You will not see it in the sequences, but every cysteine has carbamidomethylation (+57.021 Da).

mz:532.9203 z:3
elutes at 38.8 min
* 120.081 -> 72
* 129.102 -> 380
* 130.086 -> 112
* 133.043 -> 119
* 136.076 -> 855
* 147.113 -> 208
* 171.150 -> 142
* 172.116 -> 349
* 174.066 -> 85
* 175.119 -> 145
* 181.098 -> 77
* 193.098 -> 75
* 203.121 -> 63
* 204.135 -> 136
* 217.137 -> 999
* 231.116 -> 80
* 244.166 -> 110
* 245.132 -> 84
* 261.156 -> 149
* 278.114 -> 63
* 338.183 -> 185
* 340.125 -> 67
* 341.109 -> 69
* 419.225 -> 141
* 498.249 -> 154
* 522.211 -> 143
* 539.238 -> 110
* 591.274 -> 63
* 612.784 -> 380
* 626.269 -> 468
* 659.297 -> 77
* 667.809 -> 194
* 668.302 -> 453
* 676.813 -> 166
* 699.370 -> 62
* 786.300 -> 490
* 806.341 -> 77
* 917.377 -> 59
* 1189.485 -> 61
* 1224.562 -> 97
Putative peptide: MIQGGDFTRGDGTGGK
ID confidence: very strong, 99%
Mods: none | Formula: C65H105N21O24S | Precursor mass error: +1.8 ppm | Intensity explained: 48% | Bond coverage: 8 of 15 | From protein: Peptidyl-prolyl cis-trans isomerase B (PPIB, P23284) | Measured neutral mass: 1595.739 Da
Peaks accounted for: 120.081 [imm(F)], 129.102 [y1-H2O], 130.086 [y1-NH3], 147.113 [y1], 204.135 [y2], 217.137 [a2], 245.132 [b2], 261.156 [y3], 419.225 [y5], 498.249 [y10 2+], 591.274 [y7], 612.784 [y13 2+], 667.809 [y14-H2O 2+], 668.302 [y14-NH3 2+], 676.813 [y14 2+], 1224.562 [y13]

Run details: Sample organism: Homo sapiens. The sample: clinical group: histologically normal; time: adult; material: gallbladder; extract: basic reversed-phase peptide fractionation; method: basic reversed-phase fractionation, LTQ Orbitrap Elite; fraction: 05. Fragmentation was carried out by HCD.